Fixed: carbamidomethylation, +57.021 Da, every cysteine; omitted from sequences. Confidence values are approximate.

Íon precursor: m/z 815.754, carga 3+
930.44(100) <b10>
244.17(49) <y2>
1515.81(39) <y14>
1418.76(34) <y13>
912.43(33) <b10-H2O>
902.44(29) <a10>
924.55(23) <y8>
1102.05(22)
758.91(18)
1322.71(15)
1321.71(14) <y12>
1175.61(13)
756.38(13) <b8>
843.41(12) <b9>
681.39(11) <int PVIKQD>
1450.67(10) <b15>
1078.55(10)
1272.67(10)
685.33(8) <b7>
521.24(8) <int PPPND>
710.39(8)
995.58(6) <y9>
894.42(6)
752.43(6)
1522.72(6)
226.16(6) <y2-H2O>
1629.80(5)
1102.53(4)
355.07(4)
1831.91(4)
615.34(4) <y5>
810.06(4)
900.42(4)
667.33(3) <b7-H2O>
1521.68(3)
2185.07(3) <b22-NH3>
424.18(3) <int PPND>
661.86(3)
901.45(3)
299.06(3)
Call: RGGQGTQASSPPPNDAPVIKQDPK 90%
PTMs: none
Molecular formula: C103H169N33O36
Theoretical neutral mass: 2444.2408 Da
Bonds covered: 10 of 23
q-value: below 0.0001
From protein: AMP-activated protein kinase glycogen-binding domain-containing protein (SMACR_07073, A0A8S8ZLW7)
Protein positions: 1315-1338
Species: Sordaria macrospora
Observed mass: 2444.240 Da

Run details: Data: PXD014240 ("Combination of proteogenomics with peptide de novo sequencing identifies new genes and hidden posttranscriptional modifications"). The analysed material came from Sordaria macrospora. The sample: strain: R19027 (wild type); genotype: wild type; genome: PRJNA391581; material: mycelium; time: 7 days; medium: BMM liquid medium; method: trypsin digestion, pH 8. The proteins were cleaved with trypsin.